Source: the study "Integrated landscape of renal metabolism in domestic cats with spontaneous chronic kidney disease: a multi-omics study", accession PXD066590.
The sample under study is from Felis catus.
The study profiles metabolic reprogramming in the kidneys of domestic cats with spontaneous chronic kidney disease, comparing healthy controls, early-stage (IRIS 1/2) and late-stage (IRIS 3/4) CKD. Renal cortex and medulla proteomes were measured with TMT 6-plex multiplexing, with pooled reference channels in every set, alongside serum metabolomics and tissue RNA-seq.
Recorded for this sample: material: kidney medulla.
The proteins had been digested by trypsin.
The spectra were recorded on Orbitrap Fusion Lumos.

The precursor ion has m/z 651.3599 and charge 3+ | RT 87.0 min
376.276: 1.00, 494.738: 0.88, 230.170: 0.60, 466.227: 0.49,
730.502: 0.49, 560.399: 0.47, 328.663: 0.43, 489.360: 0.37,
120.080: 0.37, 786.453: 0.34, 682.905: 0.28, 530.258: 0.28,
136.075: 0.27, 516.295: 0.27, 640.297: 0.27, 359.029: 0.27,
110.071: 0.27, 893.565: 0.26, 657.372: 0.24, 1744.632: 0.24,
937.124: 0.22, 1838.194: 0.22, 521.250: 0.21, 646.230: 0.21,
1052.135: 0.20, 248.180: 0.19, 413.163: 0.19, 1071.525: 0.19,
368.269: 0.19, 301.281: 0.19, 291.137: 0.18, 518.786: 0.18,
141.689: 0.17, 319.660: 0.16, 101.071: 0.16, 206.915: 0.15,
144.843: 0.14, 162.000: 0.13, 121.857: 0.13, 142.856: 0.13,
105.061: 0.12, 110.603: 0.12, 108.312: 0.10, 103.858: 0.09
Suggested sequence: [TMT6plex]-DSHSFQGAYGLALK[TMT6plex]
Match confidence: very high
Modified residues: a TMT 6/10/11-plex tag on the N-terminus and a TMT 6/10/11-plex tag on K14
Formula: C83[13C]8H140N20[15N]2O25
Calculated mass: 1951.0569 Da
Intensity explained: 58%
From protein: Tensin 2 (TNS2, A0ABI8AMF4)
Protein's organism: Felis catus
Observed mass: 1951.058 Da
Residues whose order the peaks leave open: D1-S4, F5-Q6
Peak annotations: immonium Q (101.071); immonium H (110.071); immonium F (120.080); immonium Y (136.075); intact tag (230.170); b4-18^2 (319.660); b4^2 (328.663); y1 (376.276); b6^2 (466.227); y2 (489.360); b7^2 (494.738); b8-18^2 (521.250); b8^2 (530.258); y3 (560.399); b10^2 (640.297); y5 (730.502); y6 (893.565)